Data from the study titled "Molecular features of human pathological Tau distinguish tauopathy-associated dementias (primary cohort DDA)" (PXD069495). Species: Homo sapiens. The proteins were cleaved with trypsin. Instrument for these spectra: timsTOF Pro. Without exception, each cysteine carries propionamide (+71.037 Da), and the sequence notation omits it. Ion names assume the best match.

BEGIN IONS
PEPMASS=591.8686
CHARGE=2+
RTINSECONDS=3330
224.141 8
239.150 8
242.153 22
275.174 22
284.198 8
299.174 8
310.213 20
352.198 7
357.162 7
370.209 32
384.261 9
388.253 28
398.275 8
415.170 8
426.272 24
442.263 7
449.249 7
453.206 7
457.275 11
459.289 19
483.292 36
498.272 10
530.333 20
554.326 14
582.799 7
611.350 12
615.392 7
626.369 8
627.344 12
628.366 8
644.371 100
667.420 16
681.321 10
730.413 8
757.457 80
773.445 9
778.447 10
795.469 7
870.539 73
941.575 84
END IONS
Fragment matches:
y2+	275.174
y3+	388.253
y4+	459.289
y5+	530.333
y6+	644.371
y7+	757.457
y8+	870.539
y9+	941.575
b3+	242.153
b5+	426.272
b9+	795.469
y4-NH3+	442.263
y6-NH3+	627.344
b3-H2O+	224.141
b9-NH3+	778.447
a5+	398.275
internal-VAL	284.198
internal-INAA	370.209
Top hit: AAVALINAAIQK, almost certain
Modifications: none
Elemental formula: C53H95N15O15
Monoisotopic mass: 1181.7132 Da
Share of listed intensity explained: 71%
From protein: Ras GTPase-activating-like protein IQGAP1 (IQGAP1, P46940)
Protein positions: 390-401
Taxon: Homo sapiens
Observed mass: 1181.723 Da